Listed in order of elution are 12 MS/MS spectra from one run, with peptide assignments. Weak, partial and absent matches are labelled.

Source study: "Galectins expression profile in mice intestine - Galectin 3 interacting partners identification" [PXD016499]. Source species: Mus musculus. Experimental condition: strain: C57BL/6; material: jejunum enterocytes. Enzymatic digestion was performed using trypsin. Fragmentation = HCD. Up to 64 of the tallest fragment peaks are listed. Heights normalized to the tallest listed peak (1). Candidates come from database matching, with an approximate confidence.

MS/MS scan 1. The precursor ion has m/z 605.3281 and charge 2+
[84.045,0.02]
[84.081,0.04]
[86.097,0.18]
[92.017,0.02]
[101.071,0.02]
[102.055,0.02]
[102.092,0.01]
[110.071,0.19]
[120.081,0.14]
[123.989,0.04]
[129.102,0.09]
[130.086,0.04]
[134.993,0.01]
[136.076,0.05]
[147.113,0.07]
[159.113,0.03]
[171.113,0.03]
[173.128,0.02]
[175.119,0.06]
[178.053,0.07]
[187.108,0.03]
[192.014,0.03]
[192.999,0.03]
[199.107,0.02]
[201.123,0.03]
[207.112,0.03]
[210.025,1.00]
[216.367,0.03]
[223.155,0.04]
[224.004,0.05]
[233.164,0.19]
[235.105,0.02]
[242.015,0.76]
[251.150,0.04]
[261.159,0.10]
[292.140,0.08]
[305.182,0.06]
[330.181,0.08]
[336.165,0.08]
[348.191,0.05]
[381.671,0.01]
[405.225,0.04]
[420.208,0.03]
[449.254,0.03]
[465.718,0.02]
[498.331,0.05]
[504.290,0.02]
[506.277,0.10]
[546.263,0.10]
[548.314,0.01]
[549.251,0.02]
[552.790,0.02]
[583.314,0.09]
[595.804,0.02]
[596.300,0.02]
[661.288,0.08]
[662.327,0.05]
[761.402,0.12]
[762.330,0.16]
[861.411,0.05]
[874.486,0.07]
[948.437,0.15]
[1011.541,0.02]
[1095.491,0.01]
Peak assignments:
147.113 → y1 +K
305.182 → y3 +GT
420.208 → y4 +D
549.251 → y5 +E
662.327 → y6 +L
761.402 → y7 +V
874.486 → y8 +I
1011.541 → y9 +H
506.277 → y9²⁺
199.107 → b2 +[+26.0157]-TA
336.165 → b3 +H
449.254 → b4 +I
548.314 → b5 +V
129.102 → y1-H2O
130.086 → y1-NH3
171.113 → a2
84.045 → immonium E-H2O
84.081 → immonium K-NH3
86.097 → immonium L/I
102.055 → immonium E
110.071 → immonium H
Best hit: [+26.0157]-TAHIVLEDGTK
Confidence in the match: 85%
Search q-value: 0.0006
Observed mass: 1208.642 Da

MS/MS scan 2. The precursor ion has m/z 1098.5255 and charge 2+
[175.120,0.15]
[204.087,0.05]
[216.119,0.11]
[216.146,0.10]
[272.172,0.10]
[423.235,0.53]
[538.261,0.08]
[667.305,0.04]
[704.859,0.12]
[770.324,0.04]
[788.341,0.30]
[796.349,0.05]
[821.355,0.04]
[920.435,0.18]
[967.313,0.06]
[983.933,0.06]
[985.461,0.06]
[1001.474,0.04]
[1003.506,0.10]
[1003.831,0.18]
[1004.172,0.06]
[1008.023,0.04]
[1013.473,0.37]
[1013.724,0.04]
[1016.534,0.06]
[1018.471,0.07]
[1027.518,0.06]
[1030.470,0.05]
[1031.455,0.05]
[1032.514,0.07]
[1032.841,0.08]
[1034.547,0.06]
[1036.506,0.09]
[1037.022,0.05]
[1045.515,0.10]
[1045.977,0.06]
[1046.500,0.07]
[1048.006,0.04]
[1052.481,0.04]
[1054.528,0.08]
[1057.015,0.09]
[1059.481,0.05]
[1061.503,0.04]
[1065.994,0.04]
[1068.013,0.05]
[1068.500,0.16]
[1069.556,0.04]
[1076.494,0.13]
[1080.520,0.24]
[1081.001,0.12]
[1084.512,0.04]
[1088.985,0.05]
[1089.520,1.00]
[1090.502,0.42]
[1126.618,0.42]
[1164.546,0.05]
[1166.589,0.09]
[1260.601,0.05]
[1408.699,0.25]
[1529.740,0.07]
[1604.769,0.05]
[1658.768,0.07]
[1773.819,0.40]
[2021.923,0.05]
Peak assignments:
175.120 → y1 +R
423.235 → y3 +FT
538.261 → y4 +D
667.305 → y5 +E
796.349 → y6 +E
1166.589 → y9 +ITR
1408.699 → y11 +IE
704.859 → y11²⁺
920.435 → y15²⁺
1013.473 → y17²⁺ +GE
788.341 → b7
1030.470 → b9 +IE
1529.740 → b13
1658.768 → b14 +E
1773.819 → b15 +D
2021.923 → b17 +FT
770.324 → b7-H2O
1089.520 → precursor-H2O²⁺
Best hit: [+42.0106]-KGESQTDIEITREEDFTR
Confidence in the match: 80%
Other possibilities: K[+42.0106]GESQTDIEITREEDFTR - 5%
Observed mass: 2195.036 Da

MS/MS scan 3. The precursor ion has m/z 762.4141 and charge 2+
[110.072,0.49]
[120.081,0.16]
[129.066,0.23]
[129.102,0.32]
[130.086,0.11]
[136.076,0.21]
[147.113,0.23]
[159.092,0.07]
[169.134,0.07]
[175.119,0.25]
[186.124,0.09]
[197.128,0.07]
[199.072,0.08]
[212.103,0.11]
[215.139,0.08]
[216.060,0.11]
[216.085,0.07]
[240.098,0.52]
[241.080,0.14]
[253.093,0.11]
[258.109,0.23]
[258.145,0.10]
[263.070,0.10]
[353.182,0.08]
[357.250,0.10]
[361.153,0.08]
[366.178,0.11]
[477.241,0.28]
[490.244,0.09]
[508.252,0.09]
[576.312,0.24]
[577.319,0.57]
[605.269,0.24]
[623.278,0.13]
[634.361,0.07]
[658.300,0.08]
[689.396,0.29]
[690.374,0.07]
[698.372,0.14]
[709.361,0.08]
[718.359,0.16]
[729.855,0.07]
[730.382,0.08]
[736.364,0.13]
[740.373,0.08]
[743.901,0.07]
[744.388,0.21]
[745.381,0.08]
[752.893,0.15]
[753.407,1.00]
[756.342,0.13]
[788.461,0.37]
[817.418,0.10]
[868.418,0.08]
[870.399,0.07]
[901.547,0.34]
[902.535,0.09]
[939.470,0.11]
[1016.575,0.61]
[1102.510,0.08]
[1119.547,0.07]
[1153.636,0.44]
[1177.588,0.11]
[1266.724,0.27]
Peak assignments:
175.119 → y1 +R
477.241 → y5
576.312 → y6 +V
689.396 → y7 +L
788.461 → y8 +V
901.547 → y9 +I
1016.575 → y10 +D
1153.636 → y11 +H
577.319 → y11²⁺
1266.724 → y12 +I
258.109 → b2 +[+42.0106]-SQ
508.252 → b4 +IH
623.278 → b5 +D
736.364 → b6 +I
240.098 → b2-H2O
241.080 → b2-NH3
353.182 → b3-H2O
490.244 → b4-H2O
605.269 → b5-H2O
718.359 → b6-H2O
817.418 → b7-H2O
753.407 → precursor-H2O²⁺
253.093 → internal-HD
366.178 → internal-IHD
110.072 → immonium H
Best hit: [+42.0106]-SQIHDIVLVGGSTR
Confidence in the match: 85%
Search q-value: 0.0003
Observed mass: 1522.814 Da

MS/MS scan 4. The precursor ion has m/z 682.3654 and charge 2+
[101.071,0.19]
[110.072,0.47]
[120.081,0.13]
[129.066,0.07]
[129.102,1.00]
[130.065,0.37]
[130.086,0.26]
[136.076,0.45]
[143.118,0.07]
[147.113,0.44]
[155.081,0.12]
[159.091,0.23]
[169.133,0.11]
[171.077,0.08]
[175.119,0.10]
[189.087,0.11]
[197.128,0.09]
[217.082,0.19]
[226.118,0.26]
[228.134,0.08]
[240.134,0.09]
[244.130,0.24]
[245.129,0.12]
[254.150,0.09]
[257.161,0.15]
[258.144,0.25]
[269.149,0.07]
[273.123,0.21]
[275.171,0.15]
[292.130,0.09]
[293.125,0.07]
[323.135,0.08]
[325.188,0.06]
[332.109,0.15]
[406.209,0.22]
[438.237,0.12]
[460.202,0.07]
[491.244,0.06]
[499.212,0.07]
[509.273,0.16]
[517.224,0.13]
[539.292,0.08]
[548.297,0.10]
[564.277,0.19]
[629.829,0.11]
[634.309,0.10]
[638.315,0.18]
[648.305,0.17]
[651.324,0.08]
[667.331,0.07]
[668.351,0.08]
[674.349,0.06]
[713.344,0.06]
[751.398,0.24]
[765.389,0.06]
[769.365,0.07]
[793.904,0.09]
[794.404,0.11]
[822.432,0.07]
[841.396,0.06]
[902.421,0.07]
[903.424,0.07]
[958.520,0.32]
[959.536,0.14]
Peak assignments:
147.113 → y1 +K
491.244 → y5
958.520 → y10
548.297 → y11²⁺ +H
269.149 → b2 +[+26.0157]-IE
406.209 → b3 +H
129.102 → y1-H2O
130.086 → y1-NH3
539.292 → y11-H2O²⁺
240.134 → internal-GLS-H2O
258.144 → internal-GLS
110.072 → immonium H
Best hit: [+26.0157]-IEHPGLSIGDTAK
Confidence in the match: 35%
Other possibilities: SETRVNTSTLQK - 20%
Observed mass: 1362.716 Da

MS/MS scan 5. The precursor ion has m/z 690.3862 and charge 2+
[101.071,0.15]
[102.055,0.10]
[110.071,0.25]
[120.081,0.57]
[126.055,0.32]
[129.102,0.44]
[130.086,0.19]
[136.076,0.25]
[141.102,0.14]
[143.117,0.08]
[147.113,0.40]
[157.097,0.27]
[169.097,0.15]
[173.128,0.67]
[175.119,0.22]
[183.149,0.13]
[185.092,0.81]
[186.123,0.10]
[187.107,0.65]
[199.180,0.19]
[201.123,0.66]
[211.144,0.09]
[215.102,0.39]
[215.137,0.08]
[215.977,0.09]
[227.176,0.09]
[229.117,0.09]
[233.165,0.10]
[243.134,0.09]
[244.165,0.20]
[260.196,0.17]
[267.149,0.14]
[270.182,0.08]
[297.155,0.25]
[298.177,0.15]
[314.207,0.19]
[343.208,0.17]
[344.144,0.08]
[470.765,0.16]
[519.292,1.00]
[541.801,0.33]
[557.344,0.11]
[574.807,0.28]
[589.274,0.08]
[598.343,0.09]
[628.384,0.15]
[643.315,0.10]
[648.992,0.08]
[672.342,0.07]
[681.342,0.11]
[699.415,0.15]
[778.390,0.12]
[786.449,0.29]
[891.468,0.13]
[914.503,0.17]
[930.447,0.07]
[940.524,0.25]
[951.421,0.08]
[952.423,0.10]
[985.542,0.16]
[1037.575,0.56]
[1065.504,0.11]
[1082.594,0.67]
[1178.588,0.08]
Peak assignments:
175.119 → y1 +R
343.208 → y3 +PA
557.344 → y5 +TL
628.384 → y6 +A
699.415 → y7 +A
786.449 → y8 +S
914.503 → y9 +Q
985.542 → y10 +A
1082.594 → y11 +P
541.801 → y11²⁺
598.343 → y12²⁺ +L
185.092 → b2 +[+26.0157]-SA
298.177 → b3 +L
1037.575 → b11
157.097 → a2
270.182 → a3
297.155 → internal-PAQ
101.071 → immonium Q
Best hit: [+26.0157]-SALPAQSAATLPAR
Confidence in the match: 75%
Observed mass: 1378.758 Da

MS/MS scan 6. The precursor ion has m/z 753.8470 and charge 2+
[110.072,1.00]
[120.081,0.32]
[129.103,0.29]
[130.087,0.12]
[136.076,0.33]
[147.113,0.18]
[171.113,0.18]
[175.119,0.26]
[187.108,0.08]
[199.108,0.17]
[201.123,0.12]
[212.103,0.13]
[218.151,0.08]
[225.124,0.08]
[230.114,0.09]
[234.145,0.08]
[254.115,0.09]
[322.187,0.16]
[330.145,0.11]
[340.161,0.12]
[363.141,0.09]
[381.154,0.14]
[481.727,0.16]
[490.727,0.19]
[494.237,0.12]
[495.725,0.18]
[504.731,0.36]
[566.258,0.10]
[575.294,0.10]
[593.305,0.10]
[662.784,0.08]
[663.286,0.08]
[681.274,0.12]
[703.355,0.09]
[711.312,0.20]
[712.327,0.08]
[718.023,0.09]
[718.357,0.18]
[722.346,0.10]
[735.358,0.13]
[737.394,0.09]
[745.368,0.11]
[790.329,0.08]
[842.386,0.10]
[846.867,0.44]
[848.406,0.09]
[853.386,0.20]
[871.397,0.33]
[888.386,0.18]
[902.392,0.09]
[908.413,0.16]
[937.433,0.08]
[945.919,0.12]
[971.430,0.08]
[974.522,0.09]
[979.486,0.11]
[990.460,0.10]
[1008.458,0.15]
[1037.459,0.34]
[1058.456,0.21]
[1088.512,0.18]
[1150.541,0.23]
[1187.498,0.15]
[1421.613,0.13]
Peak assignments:
147.113 → y1 +K
888.386 → y7
1088.512 → y9 +SL
129.103 → y1-H2O
130.087 → y1-NH3
330.145 → b3-H2O
110.072 → immonium H
120.081 → immonium F
Best hit: [+42.0106]-GTFASLSELHC[+57.0215]DK
Confidence in the match: 35%
Observed mass: 1505.679 Da

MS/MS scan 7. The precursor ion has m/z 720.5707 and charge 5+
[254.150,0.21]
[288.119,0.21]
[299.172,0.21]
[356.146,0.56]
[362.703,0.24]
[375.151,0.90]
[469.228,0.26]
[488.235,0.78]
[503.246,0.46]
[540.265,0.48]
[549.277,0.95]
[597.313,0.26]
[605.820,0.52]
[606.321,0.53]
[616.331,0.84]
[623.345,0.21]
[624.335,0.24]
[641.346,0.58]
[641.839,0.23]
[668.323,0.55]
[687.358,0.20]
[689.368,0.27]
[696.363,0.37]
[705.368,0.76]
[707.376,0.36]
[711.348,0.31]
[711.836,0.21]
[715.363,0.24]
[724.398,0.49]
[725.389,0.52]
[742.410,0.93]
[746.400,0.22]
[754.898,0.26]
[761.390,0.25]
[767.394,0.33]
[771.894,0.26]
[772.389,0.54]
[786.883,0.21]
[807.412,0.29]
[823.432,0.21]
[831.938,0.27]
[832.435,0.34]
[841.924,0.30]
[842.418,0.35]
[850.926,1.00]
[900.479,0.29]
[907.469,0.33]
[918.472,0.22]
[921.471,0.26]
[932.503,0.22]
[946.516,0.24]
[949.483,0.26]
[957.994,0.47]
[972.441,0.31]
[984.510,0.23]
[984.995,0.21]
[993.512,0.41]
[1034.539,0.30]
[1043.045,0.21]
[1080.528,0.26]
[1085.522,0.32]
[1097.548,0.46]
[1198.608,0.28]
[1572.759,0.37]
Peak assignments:
742.410 → b7
1097.548 → b10 +PEE
549.277 → b10²⁺
605.820 → b11²⁺ +I
705.368 → b13²⁺ +AQ
754.898 → b14²⁺ +V
850.926 → y16-H2O²⁺
623.345 → b6-H2O
624.335 → b6-NH3
724.398 → b7-H2O
725.389 → b7-NH3
362.703 → b7-H2O²⁺
1080.528 → b10-NH3
696.363 → b13-H2O²⁺
831.938 → b16-H2O²⁺
832.435 → b16-NH3²⁺
299.172 → internal-AQV
356.146 → internal-PEE
469.228 → internal-PEEI
540.265 → internal-PEEIA
668.323 → internal-PEEIAQ
606.321 → b11²⁺ 13C
Best hit: QSKPVTTPEEIAQVATISANGDKDIGNIISDAM[+57.0215]K
Confidence in the match: 10%
Other possibilities: QSKPVTTPEEIAQVATISANGDKDIGNIISD[+57.0215]AMK - 10%; QSKPVTTPEEIAQVATISANGDKD[+57.0215]IGNIISDAMK - 10%; QSKPVTTPEEIAQVATISANGD[+57.0215]KDIGNIISDAMK - 5%
Observed mass: 3597.817 Da

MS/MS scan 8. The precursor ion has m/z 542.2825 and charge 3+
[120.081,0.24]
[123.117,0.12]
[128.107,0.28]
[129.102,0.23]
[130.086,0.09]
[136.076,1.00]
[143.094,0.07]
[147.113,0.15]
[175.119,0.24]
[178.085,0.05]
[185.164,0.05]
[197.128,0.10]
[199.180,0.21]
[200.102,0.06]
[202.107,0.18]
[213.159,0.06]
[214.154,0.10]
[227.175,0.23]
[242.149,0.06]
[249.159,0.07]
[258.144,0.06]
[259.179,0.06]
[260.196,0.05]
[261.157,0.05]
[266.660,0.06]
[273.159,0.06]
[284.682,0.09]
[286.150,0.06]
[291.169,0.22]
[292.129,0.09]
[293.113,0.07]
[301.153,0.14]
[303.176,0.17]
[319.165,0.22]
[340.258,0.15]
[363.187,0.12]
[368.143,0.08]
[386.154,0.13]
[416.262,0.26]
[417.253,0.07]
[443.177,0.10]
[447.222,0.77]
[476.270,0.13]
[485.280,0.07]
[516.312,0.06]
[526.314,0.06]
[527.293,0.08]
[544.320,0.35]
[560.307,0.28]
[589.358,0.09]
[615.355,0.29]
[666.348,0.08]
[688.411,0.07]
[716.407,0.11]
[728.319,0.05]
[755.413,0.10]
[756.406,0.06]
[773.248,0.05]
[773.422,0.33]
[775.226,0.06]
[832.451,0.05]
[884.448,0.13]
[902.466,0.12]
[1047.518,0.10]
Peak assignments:
175.119 → y1 +R
303.176 → y2 +Q
416.262 → y3 +I
544.320 → y4 +Q
615.355 → y5 +A
716.407 → y6 +T
773.422 → y7 +G
902.466 → y8 +E
319.165 → b2 +[+42.0106]-IY
447.222 → b3 +Q
560.307 → b4 +I
286.150 → y2-NH3
527.293 → y4-NH3
755.413 → y7-H2O
756.406 → y7-NH3
884.448 → y8-H2O
1047.518 → y9-H2O
301.153 → b2-H2O
128.107 → a1
291.169 → a2
200.102 → internal-AQ
214.154 → internal-QI-CO
242.149 → internal-QI
292.129 → internal-YQ
293.113 → internal-YE
136.076 → immonium Y
Best hit: [+42.0106]-IYQIYEGTAQIQR
Confidence in the match: 90%
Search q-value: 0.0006
Observed mass: 1623.826 Da

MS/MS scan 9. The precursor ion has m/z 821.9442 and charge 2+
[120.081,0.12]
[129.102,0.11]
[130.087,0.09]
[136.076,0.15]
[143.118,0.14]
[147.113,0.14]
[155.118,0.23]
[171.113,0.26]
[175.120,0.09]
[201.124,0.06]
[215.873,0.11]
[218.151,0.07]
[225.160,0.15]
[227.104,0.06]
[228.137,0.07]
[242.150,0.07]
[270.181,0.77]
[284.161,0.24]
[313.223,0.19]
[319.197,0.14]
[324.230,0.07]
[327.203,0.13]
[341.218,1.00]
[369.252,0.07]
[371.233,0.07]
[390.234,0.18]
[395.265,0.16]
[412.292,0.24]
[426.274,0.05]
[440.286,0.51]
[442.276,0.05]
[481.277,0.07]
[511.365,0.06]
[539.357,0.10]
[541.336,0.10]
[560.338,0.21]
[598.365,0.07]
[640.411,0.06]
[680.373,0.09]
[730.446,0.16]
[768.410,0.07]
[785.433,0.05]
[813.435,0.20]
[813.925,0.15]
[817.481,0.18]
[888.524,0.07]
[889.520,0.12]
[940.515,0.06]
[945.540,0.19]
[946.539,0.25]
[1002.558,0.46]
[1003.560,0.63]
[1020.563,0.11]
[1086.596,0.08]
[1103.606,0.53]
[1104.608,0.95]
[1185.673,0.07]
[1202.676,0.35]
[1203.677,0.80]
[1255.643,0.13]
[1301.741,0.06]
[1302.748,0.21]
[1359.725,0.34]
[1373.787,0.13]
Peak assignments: none
Best hit: none found
Observed mass: 1641.874 Da

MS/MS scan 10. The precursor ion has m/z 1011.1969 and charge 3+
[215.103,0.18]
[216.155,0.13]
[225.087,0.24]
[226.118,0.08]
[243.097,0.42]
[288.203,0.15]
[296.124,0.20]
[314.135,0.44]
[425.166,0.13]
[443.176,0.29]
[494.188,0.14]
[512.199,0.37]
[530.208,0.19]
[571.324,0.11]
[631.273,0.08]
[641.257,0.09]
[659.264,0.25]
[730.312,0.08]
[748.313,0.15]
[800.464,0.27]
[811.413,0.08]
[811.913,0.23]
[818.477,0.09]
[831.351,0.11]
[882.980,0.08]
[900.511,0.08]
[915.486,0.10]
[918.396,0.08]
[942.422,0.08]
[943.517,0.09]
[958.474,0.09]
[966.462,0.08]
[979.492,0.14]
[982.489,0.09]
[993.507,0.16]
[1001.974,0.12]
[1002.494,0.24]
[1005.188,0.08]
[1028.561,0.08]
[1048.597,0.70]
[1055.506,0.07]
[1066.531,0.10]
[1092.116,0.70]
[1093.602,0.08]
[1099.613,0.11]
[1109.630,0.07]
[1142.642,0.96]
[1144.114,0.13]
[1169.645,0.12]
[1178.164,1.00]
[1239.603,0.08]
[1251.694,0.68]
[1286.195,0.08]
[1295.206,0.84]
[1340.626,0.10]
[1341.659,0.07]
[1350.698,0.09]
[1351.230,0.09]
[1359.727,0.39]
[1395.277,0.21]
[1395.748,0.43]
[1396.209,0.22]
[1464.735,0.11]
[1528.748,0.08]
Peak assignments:
288.203 → y2 +IR
571.324 → y5 +GPE
800.464 → y7 +TK
915.486 → y8 +D
1028.561 → y9 +L
1099.613 → y10 +A
818.477 → y15²⁺
943.517 → y17²⁺ +SY
1048.597 → y19²⁺ +PL
1092.116 → y20²⁺ +S
1142.642 → y21²⁺ +T
1178.164 → y22²⁺ +A
1251.694 → y23²⁺ +F
1295.206 → y24²⁺ +S
1359.727 → y25²⁺ +E
243.097 → b2 +[+42.0106]-EA
314.135 → b3 +A
443.176 → b4 +E
530.208 → b5 +S
748.313 → b7 +FA
1002.494 → b19²⁺
1169.645 → y22-NH3²⁺
1286.195 → y24-H2O²⁺
1350.698 → y25-H2O²⁺
1351.230 → y25-NH3²⁺
225.087 → b2-H2O
296.124 → b3-H2O
425.166 → b4-H2O
512.199 → b5-H2O
659.264 → b6-H2O
730.312 → b7-H2O
831.351 → b8-H2O
918.396 → b9-H2O
958.474 → b18-NH3²⁺
993.507 → b19-H2O²⁺
215.103 → a2
1005.188 → precursor-H2O³⁺
Best hit: [+42.0106]-EAAESFATSPLSYRPVAIALDTKGPEIR
Confidence in the match: 85%
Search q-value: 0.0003
Observed mass: 3030.569 Da

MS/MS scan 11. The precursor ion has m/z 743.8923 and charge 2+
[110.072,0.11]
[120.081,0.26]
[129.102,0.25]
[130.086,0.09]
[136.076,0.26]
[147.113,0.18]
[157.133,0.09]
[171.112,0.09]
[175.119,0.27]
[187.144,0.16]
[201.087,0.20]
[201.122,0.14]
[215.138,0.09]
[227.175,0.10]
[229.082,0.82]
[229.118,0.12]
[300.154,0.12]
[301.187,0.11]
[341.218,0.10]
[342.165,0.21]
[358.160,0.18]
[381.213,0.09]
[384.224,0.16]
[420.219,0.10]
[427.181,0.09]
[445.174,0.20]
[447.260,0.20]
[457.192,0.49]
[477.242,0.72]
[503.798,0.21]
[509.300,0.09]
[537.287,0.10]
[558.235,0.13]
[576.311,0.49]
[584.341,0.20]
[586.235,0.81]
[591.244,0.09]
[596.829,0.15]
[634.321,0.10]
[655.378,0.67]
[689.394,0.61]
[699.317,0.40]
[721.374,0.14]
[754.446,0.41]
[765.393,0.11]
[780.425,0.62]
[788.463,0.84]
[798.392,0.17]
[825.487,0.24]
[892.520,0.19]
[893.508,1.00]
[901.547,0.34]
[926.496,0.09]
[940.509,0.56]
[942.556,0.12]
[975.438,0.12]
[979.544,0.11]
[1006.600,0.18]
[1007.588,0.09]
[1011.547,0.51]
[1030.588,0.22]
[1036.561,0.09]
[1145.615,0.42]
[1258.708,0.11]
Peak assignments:
175.119 → y1 +R
420.219 → y4 +GST
477.242 → y5 +G
576.311 → y6 +V
689.394 → y7 +L
788.463 → y8 +V
901.547 → y9 +I
1030.588 → y10 +E
1145.615 → y11 +D
1258.708 → y12 +I
229.082 → b2 +[+26.0157]-SD
342.165 → b3 +I
457.192 → b4 +D
586.235 → b5 +E
699.317 → b6 +I
798.392 → b7 +V
201.087 → a2
201.122 → internal-DI-CO
229.118 → internal-DI
358.160 → internal-IDE
Best hit: [+26.0157]-SDIDEIVLVGGSTR
Confidence in the match: 90%
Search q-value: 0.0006
Observed mass: 1485.770 Da

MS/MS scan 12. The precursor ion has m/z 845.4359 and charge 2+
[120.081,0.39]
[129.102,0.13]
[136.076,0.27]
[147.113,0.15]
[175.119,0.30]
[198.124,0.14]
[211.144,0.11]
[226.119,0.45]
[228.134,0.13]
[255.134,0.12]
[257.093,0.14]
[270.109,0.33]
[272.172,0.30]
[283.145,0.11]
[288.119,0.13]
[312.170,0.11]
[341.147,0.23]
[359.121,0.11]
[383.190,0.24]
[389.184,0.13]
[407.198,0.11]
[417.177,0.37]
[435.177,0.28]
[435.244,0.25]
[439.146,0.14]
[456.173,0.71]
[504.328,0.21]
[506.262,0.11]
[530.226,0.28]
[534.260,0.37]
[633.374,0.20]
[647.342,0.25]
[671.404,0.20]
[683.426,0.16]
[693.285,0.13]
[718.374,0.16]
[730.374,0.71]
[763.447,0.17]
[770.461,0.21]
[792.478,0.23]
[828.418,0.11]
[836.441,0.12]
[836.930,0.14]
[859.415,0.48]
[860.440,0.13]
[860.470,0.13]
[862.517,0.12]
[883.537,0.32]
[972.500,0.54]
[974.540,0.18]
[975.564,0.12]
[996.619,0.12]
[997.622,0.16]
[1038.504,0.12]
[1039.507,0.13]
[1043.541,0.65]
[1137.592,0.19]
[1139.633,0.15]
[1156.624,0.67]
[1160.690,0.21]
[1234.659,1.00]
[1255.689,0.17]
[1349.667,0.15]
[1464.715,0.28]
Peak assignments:
175.119 → y1 +R
730.374 → y6
859.415 → y7 +E
972.500 → y8 +L
1043.541 → y9 +A
1156.624 → y10 +L
1255.689 → y11 +V
288.119 → b3 +[+42.0106]-ASS
534.260 → b5 +FV
647.342 → b6 +L
718.374 → b7 +A
270.109 → b3-H2O
417.177 → b4-H2O
506.262 → a5
836.441 → precursor-H2O²⁺
836.930 → precursor-NH3²⁺
120.081 → immonium F
Best hit: [+42.0106]-ASSFVLALEPELESR
Confidence in the match: 85%
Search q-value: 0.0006
Observed mass: 1688.857 Da